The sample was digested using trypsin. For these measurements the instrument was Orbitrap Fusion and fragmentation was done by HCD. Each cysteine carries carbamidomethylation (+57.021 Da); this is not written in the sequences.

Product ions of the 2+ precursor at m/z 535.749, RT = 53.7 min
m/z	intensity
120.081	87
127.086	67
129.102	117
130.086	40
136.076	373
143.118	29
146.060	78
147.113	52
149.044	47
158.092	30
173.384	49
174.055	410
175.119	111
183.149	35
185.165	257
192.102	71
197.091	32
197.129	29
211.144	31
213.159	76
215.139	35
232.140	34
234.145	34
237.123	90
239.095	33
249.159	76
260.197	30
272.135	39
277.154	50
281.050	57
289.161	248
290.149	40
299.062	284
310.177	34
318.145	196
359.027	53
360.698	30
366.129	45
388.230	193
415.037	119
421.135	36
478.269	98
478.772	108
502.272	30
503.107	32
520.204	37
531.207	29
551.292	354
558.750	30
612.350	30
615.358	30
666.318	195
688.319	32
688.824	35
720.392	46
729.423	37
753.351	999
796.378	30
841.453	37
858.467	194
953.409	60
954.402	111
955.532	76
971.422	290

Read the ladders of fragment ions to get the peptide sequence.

The precursor appears at m/z 535.749 with charge 2+; its neutral mass is 1069.483 Da.

y ladder, read from the C-terminal end, beginning with water plus a proton (19.018):
y1 175.119: +156.101 = R
y2 232.140: +57.021 = G
y3 289.161: +57.021 = G
y4 388.230: +99.069 = V
y5 551.292: +163.062 = Y
y6 666.318: +115.026 = D
y7 753.351: +87.033 = S
y(n) 971.422: +218.071 = perhaps A + M(+15.99), or M + S (order unknown)
What remains between the final y ion and the whole peptide (MH+)? 99.07 = V

Reading from the N-terminal end, the b series starts at a proton (1.007):
b2 318.145: +317.138 = perhaps M + W (order unknown)
b4 520.204: +202.059 = perhaps A + M, or D + S (order unknown)

Reading, N- to C-terminus: V[gap 218.071]SDYVGGR (unresolved stretches are given as masses).

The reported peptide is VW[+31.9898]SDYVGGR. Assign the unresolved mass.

- W[+31.9898]: calculated 218.069, observed 218.071
The whole peptide comes to 1069.483 Da, against 1069.483 measured.

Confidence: 90%
Interpreted peaks: {"y1": 175.119, "y2": 232.140, "y3": 289.161, "y4": 388.230, "y5": 551.292, "y6": 666.318, "y7": 753.351, "y8": 971.422, "b2": 318.145, "b4": 520.204, "y1-NH3": 158.092, "y3-NH3": 272.135, "y8-H2O": 953.409, "y8-NH3": 954.402, "a2": 290.149, "internal-SDY": 366.129, "internal-W[+31.9898]SD": 421.135, "Y immonium": 136.076}